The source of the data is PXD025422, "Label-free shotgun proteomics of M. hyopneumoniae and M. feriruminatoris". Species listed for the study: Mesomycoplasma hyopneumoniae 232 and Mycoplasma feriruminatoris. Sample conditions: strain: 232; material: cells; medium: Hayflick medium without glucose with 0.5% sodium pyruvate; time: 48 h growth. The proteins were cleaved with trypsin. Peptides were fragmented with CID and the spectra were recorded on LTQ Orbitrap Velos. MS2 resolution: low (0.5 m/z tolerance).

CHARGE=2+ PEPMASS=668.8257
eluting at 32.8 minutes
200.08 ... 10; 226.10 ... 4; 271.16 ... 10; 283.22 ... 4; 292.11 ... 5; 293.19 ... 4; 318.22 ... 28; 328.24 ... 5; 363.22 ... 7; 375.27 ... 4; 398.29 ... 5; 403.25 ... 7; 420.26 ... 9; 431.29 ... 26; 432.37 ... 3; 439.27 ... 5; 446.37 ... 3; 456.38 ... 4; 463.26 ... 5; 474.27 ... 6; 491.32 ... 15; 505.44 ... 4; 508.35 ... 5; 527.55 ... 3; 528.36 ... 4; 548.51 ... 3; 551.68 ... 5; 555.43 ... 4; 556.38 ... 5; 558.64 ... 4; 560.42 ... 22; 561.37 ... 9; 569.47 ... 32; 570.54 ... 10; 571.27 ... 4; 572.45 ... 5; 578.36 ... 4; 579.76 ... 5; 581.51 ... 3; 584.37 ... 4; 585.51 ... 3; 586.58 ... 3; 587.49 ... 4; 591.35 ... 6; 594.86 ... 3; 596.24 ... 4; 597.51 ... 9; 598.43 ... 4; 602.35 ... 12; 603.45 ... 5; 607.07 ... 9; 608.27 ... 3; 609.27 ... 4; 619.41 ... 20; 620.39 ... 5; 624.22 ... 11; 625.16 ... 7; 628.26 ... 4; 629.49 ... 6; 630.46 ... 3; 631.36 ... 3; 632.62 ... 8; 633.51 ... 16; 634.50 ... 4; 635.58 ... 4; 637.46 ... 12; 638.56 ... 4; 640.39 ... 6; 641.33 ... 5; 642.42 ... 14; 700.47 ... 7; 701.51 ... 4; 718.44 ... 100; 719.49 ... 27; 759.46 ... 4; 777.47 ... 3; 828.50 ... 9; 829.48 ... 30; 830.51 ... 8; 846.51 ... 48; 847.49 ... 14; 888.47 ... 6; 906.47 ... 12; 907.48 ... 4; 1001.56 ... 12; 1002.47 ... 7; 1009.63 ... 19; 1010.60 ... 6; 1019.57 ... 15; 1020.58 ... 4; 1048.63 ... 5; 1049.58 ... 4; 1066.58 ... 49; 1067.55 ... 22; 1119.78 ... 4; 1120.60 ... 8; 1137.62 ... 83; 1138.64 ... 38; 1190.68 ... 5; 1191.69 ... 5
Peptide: AQAGYQGTEIGNK
Match probability: 99%
Modified residues: none
Molecular formula: C56H89N17O21
Calculated monoisotopic mass: 1335.6419 Da
Precursor error: -3.8 ppm
Share of listed intensity explained: 72%
Cleavages seen: 10 of 12
Protein's organism: Mesomycoplasma hyopneumoniae
Measured neutral mass: 1335.637 Da
Cleavage: one end was not made by the enzyme
Order not shown by the fragments: G7-T8, G11-N12
Peak identities: 718.44 y7, 1137.62 y11, 1066.58 y10, 846.51 y8, 1138.64 y11 M+1, 569.47 y11²⁺, 829.48 y8-NH3, 318.22 y3, 719.49 y7 M+1, 431.29 y4, 560.42 y5, 1067.55 y10 M+1, 619.41 b6, 1009.63 y9, 633.51 y12²⁺, 1019.57 b10, 491.32 b5, 847.49 y8 M+1, 602.35 b6-NH3, 906.47 b9, 1001.56 b10-H2O, 271.16 b3, 200.08 b2, 828.50 y8-H2O, 561.37 y5 M+1, 830.51 y8-NH3 M+1, 1120.60 y11-NH3, 700.47 y7-H2O, 1010.60 y9 M+1, 591.35 a6, 888.47 b9-H2O, 474.27 b5-NH3, 463.26 a5, 603.45 b6-NH3 M+1, 620.39 b6 M+1, 1190.68 b12, 328.24 b4, 907.48 b9 M+1, 759.46 b8-H2O, 1020.58 b10 M+1, 777.47 b8, 432.37 y4 M+1